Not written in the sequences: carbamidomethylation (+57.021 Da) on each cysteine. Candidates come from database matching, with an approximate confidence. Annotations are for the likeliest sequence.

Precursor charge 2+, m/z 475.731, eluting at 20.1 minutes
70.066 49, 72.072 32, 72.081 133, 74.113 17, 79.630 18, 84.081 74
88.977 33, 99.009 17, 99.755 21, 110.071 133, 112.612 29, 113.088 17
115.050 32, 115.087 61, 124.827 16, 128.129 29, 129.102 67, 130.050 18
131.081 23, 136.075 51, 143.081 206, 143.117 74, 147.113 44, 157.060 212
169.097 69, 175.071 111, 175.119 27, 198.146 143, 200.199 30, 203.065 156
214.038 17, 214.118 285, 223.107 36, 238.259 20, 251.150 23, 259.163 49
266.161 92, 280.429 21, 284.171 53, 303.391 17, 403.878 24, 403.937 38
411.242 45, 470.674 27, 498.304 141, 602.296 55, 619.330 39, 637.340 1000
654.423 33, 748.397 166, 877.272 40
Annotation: y6 = 748.397; b2 = 203.065; y4 = 498.304; imm H = 110.071; a2 = 175.071; y2-H2O = 266.161; imm K-NH3 = 84.081; y1-H2O = 129.102; y2 = 284.171; imm Y = 136.075; y1 = 147.113
Rank 1: SDSYTLHK (fairly high, 95%)
Theoretical neutral mass: 949.4505 Da | Share of listed intensity explained: 26% | Stretches of unproven order: S1-D2, S3-Y4, T5-L6

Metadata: Sampled organism(s): Schistosoma mansoni. The sample: material: esophageal fragment of adult worm; time: adult, 45 days after mouse infection. The peptides come from proteins digested with trypsin. The instrument in this experiment was Q Exactive HF.